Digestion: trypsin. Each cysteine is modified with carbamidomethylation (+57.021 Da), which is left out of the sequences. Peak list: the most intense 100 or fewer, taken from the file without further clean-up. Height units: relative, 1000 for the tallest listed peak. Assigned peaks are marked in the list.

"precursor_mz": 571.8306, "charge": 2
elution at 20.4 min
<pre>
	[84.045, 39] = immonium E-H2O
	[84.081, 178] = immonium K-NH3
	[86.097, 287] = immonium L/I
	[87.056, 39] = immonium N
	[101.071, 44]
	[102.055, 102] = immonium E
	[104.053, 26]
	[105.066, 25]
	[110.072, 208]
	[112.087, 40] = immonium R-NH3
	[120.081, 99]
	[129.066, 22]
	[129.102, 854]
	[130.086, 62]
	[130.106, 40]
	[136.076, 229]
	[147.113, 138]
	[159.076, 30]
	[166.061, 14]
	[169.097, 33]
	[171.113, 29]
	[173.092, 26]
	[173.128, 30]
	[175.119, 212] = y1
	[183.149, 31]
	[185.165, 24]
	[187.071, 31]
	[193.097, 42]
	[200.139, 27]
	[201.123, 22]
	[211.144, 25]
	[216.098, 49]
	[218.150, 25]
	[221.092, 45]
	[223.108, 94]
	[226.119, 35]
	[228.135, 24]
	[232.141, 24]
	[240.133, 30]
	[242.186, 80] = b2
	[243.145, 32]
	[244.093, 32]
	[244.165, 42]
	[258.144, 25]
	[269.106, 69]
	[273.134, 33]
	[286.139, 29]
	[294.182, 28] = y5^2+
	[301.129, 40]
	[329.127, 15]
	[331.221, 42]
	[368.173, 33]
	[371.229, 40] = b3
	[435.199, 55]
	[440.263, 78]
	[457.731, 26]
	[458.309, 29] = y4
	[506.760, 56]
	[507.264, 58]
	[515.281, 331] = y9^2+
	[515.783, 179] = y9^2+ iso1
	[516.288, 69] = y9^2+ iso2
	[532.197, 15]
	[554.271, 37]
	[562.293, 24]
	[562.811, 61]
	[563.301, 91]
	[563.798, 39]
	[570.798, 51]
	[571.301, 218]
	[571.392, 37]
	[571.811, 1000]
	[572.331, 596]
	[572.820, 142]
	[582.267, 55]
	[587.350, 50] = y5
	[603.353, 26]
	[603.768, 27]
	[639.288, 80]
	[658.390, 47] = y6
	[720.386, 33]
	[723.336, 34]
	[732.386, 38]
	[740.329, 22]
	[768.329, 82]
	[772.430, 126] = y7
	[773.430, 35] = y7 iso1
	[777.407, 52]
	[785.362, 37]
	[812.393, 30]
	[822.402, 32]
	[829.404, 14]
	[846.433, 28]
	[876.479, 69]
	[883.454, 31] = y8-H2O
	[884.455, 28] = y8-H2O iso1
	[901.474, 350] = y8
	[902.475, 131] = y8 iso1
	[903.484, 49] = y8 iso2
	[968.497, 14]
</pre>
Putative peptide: IKENAEVLAR (confidence 99%)
Modifications: none; Formula: C49H87N15O16; Mass error: +1.0 ppm; Cleavages seen: 7 of 9; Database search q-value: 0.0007; Measured neutral mass: 1141.647 Da; Residues whose order the peaks leave open: V7-A9